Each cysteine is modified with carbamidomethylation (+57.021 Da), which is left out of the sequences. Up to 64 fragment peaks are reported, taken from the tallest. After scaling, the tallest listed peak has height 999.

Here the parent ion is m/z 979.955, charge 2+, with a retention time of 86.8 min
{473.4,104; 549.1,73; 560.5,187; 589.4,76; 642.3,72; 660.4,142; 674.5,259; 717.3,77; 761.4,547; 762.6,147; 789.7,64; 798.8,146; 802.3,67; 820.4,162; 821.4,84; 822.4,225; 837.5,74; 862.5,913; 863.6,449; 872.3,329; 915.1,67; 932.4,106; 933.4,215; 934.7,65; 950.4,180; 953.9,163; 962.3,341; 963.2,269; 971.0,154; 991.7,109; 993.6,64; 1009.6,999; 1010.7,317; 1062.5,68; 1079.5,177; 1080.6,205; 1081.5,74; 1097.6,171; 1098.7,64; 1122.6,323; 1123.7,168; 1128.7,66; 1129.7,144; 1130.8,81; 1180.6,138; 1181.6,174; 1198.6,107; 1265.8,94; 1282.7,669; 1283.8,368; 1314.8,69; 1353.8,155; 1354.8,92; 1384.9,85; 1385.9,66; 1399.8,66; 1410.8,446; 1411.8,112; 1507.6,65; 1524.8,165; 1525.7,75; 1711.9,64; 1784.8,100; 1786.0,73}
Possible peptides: {"SEFANGACLFTSNSNAIR": "99%"}
Modifications: only the fixed ones; Monoisotopic mass: 1957.8952 Da; Backbone bonds with an ion: 14 of 17; From protein: Malonate-semialdehyde dehydrogenase (iolA, P42412); Residues: 406-423; Organism: Bacillus subtilis; Observed mass: 1957.895 Da; Stretches of unproven order: S1-E2, N15-I17
Peaks accounted for: 473.4 = y4, 560.5 = y5, 674.5 = y6, 761.4 = y7, 862.5 = y8, 1009.6 = y9, 1122.6 = y10, 1282.7 = y11, 1353.8 = y12, 1410.8 = y13, 1524.8 = y14, 798.8 = y15 2+, 872.3 = y16 2+, 837.5 = b8, 950.4 = b9, 1097.6 = b10, 1198.6 = b11, 1399.8 = b13, 1784.8 = b17, 991.7 = y9-H2O, 1265.8 = y11-NH3, 589.4 = b6-NH3, 660.4 = b7-NH3, 820.4 = b8-NH3, 932.4 = b9-H2O, 933.4 = b9-NH3, 1079.5 = b10-H2O, 1080.6 = b10-NH3, 1180.6 = b11-H2O, 1181.6 = b11-NH3, 971.0 = precursor-H2O 2+, 762.6 = y7 13C, 821.4 = b8-NH3 13C, 863.6 = y8 13C, 1010.7 = y9 13C, 1081.5 = b10-NH3 13C, 1098.7 = b10 13C, 1123.7 = y10 13C, 1283.8 = y11 13C, 1354.8 = y12 13C, 1411.8 = y13 13C, 1525.7 = y14 13C, 1786.0 = b17 13C

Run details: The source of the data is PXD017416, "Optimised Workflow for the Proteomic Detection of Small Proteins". The sample originates from Bacillus subtilis subsp. subtilis str. 168. Sample details: strain: 168 trp+; material: cells; extract: trypsin digest; method: LTQ Orbitrap Elite, CID. Proteolysis: trypsin. Spectra were acquired by CID fragmentation. Fragment tolerance: 0.5 m/z.